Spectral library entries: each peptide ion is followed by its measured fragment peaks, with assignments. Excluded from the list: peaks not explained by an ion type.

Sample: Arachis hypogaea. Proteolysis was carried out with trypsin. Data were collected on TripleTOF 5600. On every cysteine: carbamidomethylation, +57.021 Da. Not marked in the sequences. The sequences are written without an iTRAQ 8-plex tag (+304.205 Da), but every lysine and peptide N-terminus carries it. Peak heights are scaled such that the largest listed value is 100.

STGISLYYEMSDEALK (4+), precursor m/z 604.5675
[104.052, 6] immonium M
[136.075, 100] immonium Y
[374.239, 7] y4-NH3++
[392.252, 10] b1
[451.316, 98] y1
[493.300, 8] b2
[532.299, 15] b3-H2O
[550.327, 25] b3
[564.411, 14] y2
[635.448, 8] y3
[663.395, 21] b4
[732.419, 47] b5-H2O
[750.420, 30] b5
[845.499, 7] b6-H2O
[863.504, 27] b6
[868.423, 8] y12-NH3++
[1026.584, 6] b7
ID confidence: near certain, 99%

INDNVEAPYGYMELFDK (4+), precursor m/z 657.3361
[136.074, 41] immonium Y
[305.209, 22] cleaved tag
[318.142, 36] internal-PYG
[418.297, 51] b1
[451.314, 100] y1
[566.355, 29] y2
[647.372, 17] b3
[713.403, 15] y3
[761.402, 27] b4
[826.509, 15] y4
[860.470, 14] b5
[955.529, 11] y5
[1060.552, 11] b7
[1086.589, 10] y6
[1549.759, 13] y10-NH3
ID confidence: near certain, 99%

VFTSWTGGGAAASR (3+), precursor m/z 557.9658
[159.090, 63] immonium W
[175.116, 26] y1
[305.214, 30] cleaved tag
[404.228, 17] y4
[404.280, 77] b1
[532.286, 12] y6
[589.315, 19] y7
[646.328, 100] y8
[721.413, 25] b4-H2O
[739.419, 17] b4
[747.383, 36] y9
ID confidence: near certain, 99%

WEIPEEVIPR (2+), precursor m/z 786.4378
[175.119, 20] y1
[255.148, 36] y2-NH3
[272.177, 31] y2
[491.294, 47] b1
[613.359, 18] y5
[733.427, 59] b3
[839.451, 100] y7
[952.544, 60] y8
[1081.581, 54] y9
[1088.571, 30] b6
[1187.611, 18] b7
[1300.695, 18] b8
ID confidence: near certain, 99%

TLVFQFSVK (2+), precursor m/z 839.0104
[276.132, 12] internal-FQ
[406.254, 35] b1
[451.315, 37] y1
[491.346, 15] a2
[501.330, 14] b2-H2O
[519.345, 48] b2
[550.381, 9] y2
[590.413, 16] a3
[618.409, 71] b3
[637.426, 16] y3
[737.481, 5] a4
[765.489, 18] b4
[784.491, 13] y4
[865.542, 5] a5
[893.531, 24] b5
[912.537, 6] y5
[1040.603, 4] b6
[1059.611, 13] y6
[1109.621, 5] b7-H2O
[1127.644, 5] b7
[1158.663, 5] y7
[1208.722, 4] b8-H2O
[1226.716, 5] b8
[1271.761, 5] y8
[1677.012, 100] parent
ID confidence: very likely, 95%